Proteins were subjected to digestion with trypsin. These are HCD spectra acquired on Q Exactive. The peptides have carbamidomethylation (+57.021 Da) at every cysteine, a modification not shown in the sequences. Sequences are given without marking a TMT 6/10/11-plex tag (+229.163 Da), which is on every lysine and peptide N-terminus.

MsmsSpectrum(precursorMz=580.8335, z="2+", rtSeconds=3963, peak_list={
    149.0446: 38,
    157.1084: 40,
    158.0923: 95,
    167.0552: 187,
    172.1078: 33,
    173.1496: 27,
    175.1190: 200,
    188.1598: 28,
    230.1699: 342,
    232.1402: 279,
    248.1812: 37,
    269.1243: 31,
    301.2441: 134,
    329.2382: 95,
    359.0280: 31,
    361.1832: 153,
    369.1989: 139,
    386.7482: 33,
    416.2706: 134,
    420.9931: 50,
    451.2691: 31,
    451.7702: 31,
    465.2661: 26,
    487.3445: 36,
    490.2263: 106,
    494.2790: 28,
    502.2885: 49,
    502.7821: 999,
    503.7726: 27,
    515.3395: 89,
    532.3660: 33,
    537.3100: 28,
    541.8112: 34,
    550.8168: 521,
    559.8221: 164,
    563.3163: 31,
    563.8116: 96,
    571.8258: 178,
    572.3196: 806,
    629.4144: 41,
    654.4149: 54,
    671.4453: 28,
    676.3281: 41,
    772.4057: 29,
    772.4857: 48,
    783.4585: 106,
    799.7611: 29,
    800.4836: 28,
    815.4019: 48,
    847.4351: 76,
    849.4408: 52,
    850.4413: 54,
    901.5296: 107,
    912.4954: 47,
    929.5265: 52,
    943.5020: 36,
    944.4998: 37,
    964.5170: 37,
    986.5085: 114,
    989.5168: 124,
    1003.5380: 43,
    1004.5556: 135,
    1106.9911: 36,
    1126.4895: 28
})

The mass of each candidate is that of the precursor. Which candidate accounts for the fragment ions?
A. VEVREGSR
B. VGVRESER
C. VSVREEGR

VSVREEGR (C).

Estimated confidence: 99%
Fragment annotation: y1 = 175.1190; y2 = 232.1402; y3 = 361.1832; y4 = 490.2263; b1 = 329.2382; b2 = 416.2706; b3 = 515.3395; b4 = 671.4453; b5 = 800.4836; b6 = 929.5265; b6++ = 465.2661; y1-H2O = 157.1084; y1-NH3 = 158.0923; y7-NH3 = 815.4019; b4-NH3 = 654.4149; b5-NH3 = 783.4585; b6-NH3 = 912.4954; a1 = 301.2441; a3 = 487.3445; a5 = 772.4857; a6 = 901.5296; precursor-H2O++ = 571.8258; precursor-NH3++ = 572.3196; tag ion = 230.1699